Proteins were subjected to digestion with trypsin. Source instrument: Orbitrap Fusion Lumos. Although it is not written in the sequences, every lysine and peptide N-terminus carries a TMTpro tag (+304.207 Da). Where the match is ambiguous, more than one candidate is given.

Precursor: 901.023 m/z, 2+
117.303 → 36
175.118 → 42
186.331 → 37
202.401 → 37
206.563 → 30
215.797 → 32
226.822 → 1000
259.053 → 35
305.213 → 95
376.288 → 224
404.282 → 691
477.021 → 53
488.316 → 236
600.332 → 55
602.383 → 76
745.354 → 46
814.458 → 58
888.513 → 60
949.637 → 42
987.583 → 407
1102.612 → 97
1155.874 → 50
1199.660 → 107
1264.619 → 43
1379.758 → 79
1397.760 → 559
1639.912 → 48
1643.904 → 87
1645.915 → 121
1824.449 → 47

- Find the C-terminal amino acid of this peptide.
  It is arginine (R).

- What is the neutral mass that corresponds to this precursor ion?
  1800.031 Da, found by subtracting 1.00728 from the m/z and multiplying the difference by 2.

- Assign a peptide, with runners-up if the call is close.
    VPTPN[Deamidated]VSVVDLTVR | firm

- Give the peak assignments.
  404.282 [b1], 1397.760 [y13], 987.583 [y9], 488.316 [y4], 376.288 [a1], 1199.660 [y11], 1102.612 [y10], 305.213 [intact tag], 1379.758 [y13-H2O], 602.383 [b3], 888.513 [y8], 814.458 [b5], 600.332 [y11²⁺], 175.118 [y1]

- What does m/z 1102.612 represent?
  The signal at m/z 1102.612 is annotated y10: the last 10 residues (NVSVVDLTVR), charge 1+.

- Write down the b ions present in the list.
  b1, b3 and b5.

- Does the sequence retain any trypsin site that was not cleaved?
  None present.

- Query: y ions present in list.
  y1, y4, y8, y9, y10, y11 and y13.